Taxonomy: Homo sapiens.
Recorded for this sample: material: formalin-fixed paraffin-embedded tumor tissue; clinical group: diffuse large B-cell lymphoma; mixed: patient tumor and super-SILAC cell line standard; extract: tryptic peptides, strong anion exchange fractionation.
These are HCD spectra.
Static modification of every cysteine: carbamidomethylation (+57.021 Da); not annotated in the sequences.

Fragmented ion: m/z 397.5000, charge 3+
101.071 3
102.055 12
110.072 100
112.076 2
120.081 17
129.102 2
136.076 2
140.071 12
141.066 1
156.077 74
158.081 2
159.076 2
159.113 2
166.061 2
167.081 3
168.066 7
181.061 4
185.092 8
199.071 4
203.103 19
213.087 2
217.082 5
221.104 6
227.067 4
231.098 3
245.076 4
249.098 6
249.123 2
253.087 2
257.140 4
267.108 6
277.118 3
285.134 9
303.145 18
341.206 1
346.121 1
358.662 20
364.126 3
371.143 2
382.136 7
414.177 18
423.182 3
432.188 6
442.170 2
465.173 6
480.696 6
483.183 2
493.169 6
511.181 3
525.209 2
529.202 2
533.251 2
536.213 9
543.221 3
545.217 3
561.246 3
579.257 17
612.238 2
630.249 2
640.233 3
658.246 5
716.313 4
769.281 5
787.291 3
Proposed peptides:
#1 TEDEHFEFH (90%)
Theoretical neutral mass: 1189.4676 Da | Precursor mass error: +8.8 ppm | Share of listed intensity explained: 79% | Protein: Targeting protein for Xklp2 (TPX2, Q9ULW0) | Position in protein: 450-458
Peaks accounted for:
156.077,y1
303.145,y2
432.188,y3
579.257,y4
716.313,y5
358.662,y5²⁺
423.182,y6²⁺
480.696,y7²⁺
545.217,y8²⁺
231.098,b2
346.121,b3
285.134,y2-H2O
414.177,y3-H2O
561.246,y4-H2O
536.213,y8-H2O²⁺
213.087,b2-H2O
371.143,b6-H2O²⁺
203.103,a2
217.082,int ED-CO
227.067,int ED-H2O
245.076,int ED
249.098,int EH-H2O
249.123,int FE-CO
267.108,int EH
277.118,int FE
364.126,int DEH-H2O
382.136,int DEH
511.181,int EDEH
529.202,int DEHF
543.221,int EHFE
102.055,Imm-E
110.072,Imm-H
120.081,Imm-F